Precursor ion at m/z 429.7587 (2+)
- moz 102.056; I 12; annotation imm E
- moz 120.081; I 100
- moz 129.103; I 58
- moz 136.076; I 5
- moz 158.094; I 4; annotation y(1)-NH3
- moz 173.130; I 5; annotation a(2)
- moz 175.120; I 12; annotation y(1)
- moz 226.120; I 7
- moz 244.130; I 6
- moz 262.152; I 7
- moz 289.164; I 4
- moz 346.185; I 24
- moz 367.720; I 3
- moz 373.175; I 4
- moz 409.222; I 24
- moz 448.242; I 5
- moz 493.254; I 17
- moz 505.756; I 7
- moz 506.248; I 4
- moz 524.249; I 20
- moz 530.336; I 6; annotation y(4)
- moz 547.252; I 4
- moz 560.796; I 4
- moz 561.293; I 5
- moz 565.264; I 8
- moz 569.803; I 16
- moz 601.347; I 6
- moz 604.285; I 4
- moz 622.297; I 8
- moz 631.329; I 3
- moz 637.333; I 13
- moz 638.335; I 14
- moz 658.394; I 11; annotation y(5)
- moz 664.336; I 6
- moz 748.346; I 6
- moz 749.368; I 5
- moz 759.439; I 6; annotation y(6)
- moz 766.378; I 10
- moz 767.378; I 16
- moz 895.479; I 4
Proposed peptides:
1. VTQLELR: 90%
Mods: none
Molecular formula: C37H67N11O12
Monoisotopic mass: 857.4971 Da
Cleavages seen: 4 of 6
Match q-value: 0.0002
From protein: Bacterial regulatory proteins, tetR family (DEACI_1575, A0A8S0X5G6)
Protein positions: 106-112
Species: Acididesulfobacillus acetoxydans
Observed mass: 857.503 Da
Order not fixed by the main ion series: L4-L6
Probable second peptide in the scan: FKDKELDFSR, 3+, precursor 428.89. Ions: y(2) 262.152; y(3) 409.222; y(4) 524.249; y(5) 637.333; y(6) 766.378

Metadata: Taxon: Acididesulfobacillus acetoxydans. The sample: strain: DSM 29876; material: cells; medium: anoxic basal medium with glycerol and yeast extract; time: mid-exponential phase; treatment: nitrate as electron acceptor (20 mM nitrate). Enzyme used for proteolysis: trypsin. Acquisition: HCD on Orbitrap Exploris 480.